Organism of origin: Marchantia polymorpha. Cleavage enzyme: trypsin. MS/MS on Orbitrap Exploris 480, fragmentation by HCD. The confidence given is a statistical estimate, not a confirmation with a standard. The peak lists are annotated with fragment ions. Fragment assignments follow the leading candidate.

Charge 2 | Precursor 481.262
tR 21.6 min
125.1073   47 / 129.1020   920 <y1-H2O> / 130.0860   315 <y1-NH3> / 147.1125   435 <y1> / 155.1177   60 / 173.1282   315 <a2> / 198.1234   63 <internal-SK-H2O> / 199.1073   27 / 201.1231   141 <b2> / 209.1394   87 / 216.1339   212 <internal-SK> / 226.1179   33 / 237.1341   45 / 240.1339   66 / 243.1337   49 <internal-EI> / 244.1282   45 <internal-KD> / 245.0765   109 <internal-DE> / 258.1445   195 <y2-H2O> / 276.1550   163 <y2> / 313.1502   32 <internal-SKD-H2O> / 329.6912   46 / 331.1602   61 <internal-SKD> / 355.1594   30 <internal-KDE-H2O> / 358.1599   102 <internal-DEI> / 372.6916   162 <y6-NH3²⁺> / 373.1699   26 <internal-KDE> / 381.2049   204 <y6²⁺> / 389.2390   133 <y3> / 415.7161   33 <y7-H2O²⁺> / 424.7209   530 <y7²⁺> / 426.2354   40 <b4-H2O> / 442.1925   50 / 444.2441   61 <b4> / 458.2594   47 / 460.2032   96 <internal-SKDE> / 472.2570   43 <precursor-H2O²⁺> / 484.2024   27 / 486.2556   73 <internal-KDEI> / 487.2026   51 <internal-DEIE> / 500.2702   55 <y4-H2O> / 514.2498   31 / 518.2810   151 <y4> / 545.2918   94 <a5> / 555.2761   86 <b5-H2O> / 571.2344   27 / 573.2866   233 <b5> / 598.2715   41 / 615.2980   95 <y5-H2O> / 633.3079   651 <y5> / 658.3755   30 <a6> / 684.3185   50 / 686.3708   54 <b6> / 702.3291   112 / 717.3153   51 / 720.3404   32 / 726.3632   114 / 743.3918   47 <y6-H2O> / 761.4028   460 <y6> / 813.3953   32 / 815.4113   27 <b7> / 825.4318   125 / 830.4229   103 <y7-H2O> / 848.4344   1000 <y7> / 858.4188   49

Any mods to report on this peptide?
No modifications to list.

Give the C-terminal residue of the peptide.
K, that is, lysine.

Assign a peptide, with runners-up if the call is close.
LSKDEIEK (confidence 99%)